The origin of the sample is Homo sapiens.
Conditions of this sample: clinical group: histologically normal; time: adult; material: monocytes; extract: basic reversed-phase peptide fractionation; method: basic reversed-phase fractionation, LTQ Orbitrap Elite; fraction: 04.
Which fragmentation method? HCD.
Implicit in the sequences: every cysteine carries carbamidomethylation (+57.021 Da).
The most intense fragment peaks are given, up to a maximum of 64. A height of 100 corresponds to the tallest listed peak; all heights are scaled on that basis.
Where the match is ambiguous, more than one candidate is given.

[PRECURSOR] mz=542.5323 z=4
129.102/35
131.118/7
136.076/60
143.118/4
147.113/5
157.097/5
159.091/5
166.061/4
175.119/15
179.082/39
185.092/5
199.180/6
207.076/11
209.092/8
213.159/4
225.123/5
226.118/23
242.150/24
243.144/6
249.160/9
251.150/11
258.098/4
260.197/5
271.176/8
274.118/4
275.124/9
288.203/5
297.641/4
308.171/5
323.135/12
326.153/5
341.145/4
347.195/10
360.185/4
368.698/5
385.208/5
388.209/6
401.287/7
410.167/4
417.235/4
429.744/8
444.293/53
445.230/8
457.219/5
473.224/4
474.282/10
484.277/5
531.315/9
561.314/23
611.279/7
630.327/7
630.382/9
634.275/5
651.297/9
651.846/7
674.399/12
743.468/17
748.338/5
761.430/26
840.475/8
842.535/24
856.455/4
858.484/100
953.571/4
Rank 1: [Carbamyl]-YLHHGLTSDNKPSLSWLR (0.99)
Modified residues: carbamylation on the N-terminus
Explained intensity: 55%
Protein: Rho GTPase-activating protein 1 (ARHGAP1, Q07960)
Order taken from the database: L2-H3, L6-T7, S8-K11
Peak labels: [(175.12, "y1"), (288.20, "y2"), (474.28, "y3"), (561.31, "y4"), (674.40, "y5"), (761.43, "y6"), (858.48, "y7"), (429.74, "y7²⁺"), (651.85, "y11²⁺"), (207.08, "b1"), (457.22, "b3"), (297.64, "b4²⁺"), (651.30, "b5"), (326.15, "b5²⁺"), (271.18, "y2-NH3"), (840.48, "y7-H2O"), (179.08, "a1"), (157.10, "int(PS-CO)"), (185.09, "int(PS)"), (243.14, "int(NK)"), (251.15, "int(LH)"), (274.12, "int(SW)"), (275.12, "int(HH)"), (308.17, "int(HGL)"), (385.21, "int(PSLS)"), (388.21, "int(LHH)"), (445.23, "int(LHHG)"), (136.08, "immonium Y"), (159.09, "immonium W")]